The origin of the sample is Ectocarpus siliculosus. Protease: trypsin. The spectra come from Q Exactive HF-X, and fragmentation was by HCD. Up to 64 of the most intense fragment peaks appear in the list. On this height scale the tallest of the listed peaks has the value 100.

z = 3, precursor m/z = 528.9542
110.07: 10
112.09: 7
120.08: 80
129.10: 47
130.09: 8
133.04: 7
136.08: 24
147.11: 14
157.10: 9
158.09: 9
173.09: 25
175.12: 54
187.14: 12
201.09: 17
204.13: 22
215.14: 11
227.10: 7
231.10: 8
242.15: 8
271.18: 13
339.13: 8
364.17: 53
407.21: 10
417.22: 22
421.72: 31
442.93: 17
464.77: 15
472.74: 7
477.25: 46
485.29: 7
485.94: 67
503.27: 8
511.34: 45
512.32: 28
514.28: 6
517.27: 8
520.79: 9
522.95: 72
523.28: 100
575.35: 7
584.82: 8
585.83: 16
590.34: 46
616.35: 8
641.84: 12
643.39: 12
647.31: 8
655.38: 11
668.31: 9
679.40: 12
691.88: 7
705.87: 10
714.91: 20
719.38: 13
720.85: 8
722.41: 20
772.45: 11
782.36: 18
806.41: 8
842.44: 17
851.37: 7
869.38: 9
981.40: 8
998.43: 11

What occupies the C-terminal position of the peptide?
Arginine, R.

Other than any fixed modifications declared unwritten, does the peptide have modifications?
The answer is no.

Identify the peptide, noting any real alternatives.
EERLERELLNQR (0.99)

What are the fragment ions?
112.09 immonium R-NH3; 158.09 y_1-NH3; 175.12 y_1; 231.10 a_2; 407.21 b_6 2+; 417.22 y_3; 442.93 y_10 3+; 464.77 y_7 2+; 485.94 y_11 3+; 512.32 RELL internal; 522.95 precursor-H2O 3+; 523.28 precursor-NH3 3+; 584.82 b_9 2+; 585.83 y_9 2+; 641.84 b_10 2+; 643.39 y_5; 655.38 y_10-NH3 2+; 705.87 b_11 2+